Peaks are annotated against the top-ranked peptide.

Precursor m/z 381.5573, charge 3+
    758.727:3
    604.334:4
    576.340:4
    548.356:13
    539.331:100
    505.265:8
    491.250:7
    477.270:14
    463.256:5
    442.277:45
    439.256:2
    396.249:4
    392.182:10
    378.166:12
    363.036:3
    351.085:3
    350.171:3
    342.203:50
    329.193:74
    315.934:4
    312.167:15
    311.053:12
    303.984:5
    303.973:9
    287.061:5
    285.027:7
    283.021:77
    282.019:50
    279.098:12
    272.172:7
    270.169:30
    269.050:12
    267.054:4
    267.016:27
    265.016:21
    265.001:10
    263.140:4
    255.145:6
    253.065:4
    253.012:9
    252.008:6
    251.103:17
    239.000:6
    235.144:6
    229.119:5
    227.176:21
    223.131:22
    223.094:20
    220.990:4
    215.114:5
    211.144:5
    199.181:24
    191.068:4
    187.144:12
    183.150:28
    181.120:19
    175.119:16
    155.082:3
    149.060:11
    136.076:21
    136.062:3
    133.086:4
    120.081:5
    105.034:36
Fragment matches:
- y1, 175.119
- y2, 272.172
- y3, 329.193
- y4, 442.277
- y5, 539.331
- y5++, 270.169
- b2, 227.176
- b3, 342.203
- b4, 505.265
- b5, 604.334
- y2-NH3, 255.145
- y3-NH3, 312.167
- a2, 199.181
- a4, 477.270
- a5, 576.340
- internal-GP, 155.082
- internal-PI-CO, 183.150
- internal-PI, 211.144
- internal-LD, 229.119
- internal-YV-CO, 235.144
- internal-DY-CO, 251.103
- internal-YV, 263.140
- internal-DY, 279.098
- internal-DYV, 378.166
- internal-LDY, 392.182
- internal-LDYV, 491.250
- Y immonium, 136.076
Hits:
1) LLDYVPIGPR	99%
Modified residues: none; Molecular formula: C54H87N13O14; Calculated mass: 1141.6495 Da; Intensity explained: 55%; Precursor neutral mass: 1141.650 Da; Order not fixed by the main ion series: none

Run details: Source organism: Mus musculus. Recorded for this sample: material: brain hemisphere dissociated cells; genotype: wild type (R6/2 littermate); treatment: UV cross-linked (254 nm); extract: oligo(dT) pull-down of RNA-bound peptides; method: Q Exactive HF, C18 nanoLC, DDA. The enzyme used for digestion was trypsin. For these spectra the fragmentation method was HCD.